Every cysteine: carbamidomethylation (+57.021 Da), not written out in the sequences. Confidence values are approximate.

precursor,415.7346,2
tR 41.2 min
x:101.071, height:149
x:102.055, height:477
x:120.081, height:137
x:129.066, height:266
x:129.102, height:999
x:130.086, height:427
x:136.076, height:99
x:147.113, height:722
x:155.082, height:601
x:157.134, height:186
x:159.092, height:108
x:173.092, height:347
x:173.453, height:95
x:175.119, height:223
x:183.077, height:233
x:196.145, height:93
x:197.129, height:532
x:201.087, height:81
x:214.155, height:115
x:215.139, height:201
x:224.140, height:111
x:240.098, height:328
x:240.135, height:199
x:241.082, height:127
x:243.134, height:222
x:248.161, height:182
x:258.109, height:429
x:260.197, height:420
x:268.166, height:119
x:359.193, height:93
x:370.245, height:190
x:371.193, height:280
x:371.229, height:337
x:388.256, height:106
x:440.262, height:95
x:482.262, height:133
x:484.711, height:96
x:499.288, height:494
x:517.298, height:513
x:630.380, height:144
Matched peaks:
y(1)	147.113
y(2)	260.197
y(3)	388.256
y(4)	517.298
y(5)	630.380
b(2)	201.087
y(1)-H2O	129.102
y(1)-NH3	130.086
y(3)-H2O	370.245
y(3)-NH3	371.229
y(4)-H2O	499.288
b(2)-H2O	183.077
a(1)	102.055
a(2)	173.092
internal IE-CO	215.139
internal EQ-H2O	240.098
internal IE	243.134
internal EQ	258.109
internal IEQ	371.193
immonium Q	101.071
Putative IDs:
  EAIEQIK (toss-up)
  EALEQIK (toss-up)
Observed mass: 829.455 Da

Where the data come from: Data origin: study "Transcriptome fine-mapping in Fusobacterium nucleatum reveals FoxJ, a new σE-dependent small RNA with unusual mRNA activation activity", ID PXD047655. The sample analysed here came from Fusobacterium nucleatum subsp. nucleatum ATCC 23726. Conditions of this sample: strain: ATCC 23726; material: cells; genome: NZ_CP028109.1. Cleaved with trypsin. Peptides were fragmented with HCD and the spectra were recorded on Orbitrap Fusion.